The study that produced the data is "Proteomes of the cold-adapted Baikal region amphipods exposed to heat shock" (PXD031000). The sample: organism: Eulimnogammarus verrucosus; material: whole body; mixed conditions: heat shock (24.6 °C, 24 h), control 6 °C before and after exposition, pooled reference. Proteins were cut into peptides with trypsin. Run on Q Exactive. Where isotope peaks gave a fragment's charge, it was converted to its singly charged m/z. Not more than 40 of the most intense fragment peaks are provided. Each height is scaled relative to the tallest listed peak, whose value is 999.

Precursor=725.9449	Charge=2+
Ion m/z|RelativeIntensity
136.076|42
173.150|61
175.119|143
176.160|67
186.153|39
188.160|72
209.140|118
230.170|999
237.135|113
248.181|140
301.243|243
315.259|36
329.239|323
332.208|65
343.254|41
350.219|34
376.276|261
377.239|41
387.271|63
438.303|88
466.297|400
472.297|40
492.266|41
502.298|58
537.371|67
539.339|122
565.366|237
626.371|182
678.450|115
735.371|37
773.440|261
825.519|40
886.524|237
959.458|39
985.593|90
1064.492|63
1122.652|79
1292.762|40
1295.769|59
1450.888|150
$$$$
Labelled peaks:
ion	m/z
Imm-Y	136.076
internal HV-CO	209.140
cleaved tag	230.170
internal HV	237.135
a1	301.243
b1	329.239
internal HVI	350.219
y1	376.276
a2	438.303
b2	466.297
a3	537.371
y2	539.339
b3	565.366
y3	626.371
b4	678.450
y4	773.440
b5	825.519
y5	886.524
y6	985.593
y7	1122.652
parent	1450.888
Top hit: (tmt)-VHVIFSYK(tmt) - 0.99
Mods: a TMT 6/10/11-plex tag on the N-terminus and a TMT 6/10/11-plex tag on K8 | Theoretical neutral mass: 1449.8750 Da | Stretches of unproven order: none